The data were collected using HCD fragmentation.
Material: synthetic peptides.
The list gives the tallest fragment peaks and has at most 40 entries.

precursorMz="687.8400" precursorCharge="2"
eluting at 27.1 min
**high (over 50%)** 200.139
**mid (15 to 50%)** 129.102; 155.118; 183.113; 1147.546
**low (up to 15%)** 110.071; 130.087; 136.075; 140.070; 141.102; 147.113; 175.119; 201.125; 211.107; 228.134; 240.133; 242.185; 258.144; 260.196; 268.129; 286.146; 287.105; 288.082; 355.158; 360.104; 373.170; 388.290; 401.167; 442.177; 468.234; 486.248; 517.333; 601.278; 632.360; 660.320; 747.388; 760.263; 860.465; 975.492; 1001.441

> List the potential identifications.
NIGDDIDDEKLK
Estimated confidence: almost certain

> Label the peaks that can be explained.
147.113 [y1], 260.196 [y2], 388.290 [y3], 517.333 [y4], 632.360 [y5], 747.388 [y6], 860.465 [y7], 975.492 [y8], 1147.546 [y10], 228.134 [b2], 129.102 [y1-H2O], 130.087 [y1-NH3], 242.185 [y2-H2O], 211.107 [b2-NH3], 268.129 [b3-NH3], 200.139 [a2], 240.133 [internal EK-H2O], 258.144 [internal EK], 288.082 [internal GDD], 355.158 [internal DEK-H2O], 360.104 [internal DDE], 373.170 [internal DEK], 401.167 [internal IGDD]

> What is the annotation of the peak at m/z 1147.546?
The peak at m/z 1147.546 is y10: the last 10 residues (GDDIDDEKLK), charge 1+.

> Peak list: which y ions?
y1, y2, y3, y4, y5, y6, y7, y8 and y10.

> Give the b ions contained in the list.
b2.

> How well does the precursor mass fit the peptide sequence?
Calc. m/z 687.8410, error -1.4 ppm.